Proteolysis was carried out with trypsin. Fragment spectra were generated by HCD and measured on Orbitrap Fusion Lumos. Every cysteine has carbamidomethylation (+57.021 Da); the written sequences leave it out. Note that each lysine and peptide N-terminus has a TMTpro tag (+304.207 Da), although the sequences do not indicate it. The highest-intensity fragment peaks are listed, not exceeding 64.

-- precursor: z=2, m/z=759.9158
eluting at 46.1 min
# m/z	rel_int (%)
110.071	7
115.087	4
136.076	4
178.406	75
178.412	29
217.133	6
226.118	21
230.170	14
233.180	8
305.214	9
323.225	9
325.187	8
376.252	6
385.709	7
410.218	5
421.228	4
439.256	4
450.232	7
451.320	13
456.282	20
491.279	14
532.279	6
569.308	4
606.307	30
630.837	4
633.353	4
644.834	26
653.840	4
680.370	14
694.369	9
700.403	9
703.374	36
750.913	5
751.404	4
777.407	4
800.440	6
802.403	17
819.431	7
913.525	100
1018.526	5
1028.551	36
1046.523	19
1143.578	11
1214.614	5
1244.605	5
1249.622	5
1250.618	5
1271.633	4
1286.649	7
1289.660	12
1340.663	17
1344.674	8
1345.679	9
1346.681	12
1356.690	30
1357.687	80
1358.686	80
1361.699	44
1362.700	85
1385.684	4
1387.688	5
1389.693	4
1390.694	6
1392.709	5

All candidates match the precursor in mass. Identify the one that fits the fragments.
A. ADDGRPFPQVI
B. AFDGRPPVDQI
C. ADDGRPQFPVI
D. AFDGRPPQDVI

Choose A, ADDGRPFPQVI. Matches among the b and y ions: 13 for A, 3 for B, 11 for C and 4 for D.

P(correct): 99%
Labelled peaks:
* 305.214 = cleaved tag
* 325.187 = int PQV
* 376.252 = b1
* 410.218 = b5^2
* 439.256 = y4-NH3
* 450.232 = b6-NH3^2
* 456.282 = y4
* 491.279 = b2
* 532.279 = b7^2
* 569.308 = int PFPQV
* 606.307 = b3
* 644.834 = b9^2
* 694.369 = b10^2
* 700.403 = y6
* 750.913 = precursor-H2O^2
* 751.404 = precursor-NH3^2
* 802.403 = b5-NH3
* 819.431 = b5
* 913.525 = y8
* 1028.551 = y9
* 1046.523 = b7-NH3
* 1143.578 = y10
* 1271.633 = b9-NH3